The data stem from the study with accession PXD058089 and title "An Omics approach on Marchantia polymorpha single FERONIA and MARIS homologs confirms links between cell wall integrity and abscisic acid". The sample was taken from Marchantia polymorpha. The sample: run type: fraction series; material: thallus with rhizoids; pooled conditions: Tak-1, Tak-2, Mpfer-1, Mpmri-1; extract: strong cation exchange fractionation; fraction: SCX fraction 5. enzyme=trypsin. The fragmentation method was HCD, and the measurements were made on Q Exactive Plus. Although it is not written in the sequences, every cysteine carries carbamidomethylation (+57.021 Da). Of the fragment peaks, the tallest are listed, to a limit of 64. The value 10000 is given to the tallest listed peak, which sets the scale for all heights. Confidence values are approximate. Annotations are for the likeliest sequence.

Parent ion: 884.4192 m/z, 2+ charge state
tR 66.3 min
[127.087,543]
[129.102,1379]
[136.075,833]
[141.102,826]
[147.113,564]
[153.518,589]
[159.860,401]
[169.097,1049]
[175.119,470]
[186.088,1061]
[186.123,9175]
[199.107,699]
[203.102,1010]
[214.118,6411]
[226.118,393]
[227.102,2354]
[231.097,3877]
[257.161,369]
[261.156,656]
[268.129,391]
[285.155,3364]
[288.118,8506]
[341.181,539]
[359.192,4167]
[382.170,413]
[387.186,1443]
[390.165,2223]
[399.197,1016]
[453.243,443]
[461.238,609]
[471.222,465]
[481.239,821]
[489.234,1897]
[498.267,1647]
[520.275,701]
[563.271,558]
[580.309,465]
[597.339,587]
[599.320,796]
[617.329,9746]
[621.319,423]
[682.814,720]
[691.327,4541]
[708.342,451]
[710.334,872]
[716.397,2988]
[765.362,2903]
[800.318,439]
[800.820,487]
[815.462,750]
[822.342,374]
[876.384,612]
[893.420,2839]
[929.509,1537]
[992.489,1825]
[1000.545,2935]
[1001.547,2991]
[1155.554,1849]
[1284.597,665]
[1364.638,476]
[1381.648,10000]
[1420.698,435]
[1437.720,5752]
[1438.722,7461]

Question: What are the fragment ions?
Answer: {"y1 +R": 175.119, "y6": 708.342, "y7 +G": 765.362, "y8 +Q": 893.420, "y9 +V": 992.489, "y10 +Y": 1155.554, "y11 +E": 1284.597, "y12 +P": 1381.648, "y12^2": 691.327, "b2 +TE": 231.097, "b3 +G": 288.118, "b4 +V": 387.186, "y12-NH3^2": 682.814, "a2": 203.102, "a4": 359.192, "int. VQG": 285.155, "int. PEY": 390.165, "int. VPEY": 489.234, "immonium Y": 136.075}

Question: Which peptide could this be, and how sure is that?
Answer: TEGVPEYVQGSANFNR
ID confidence: 99%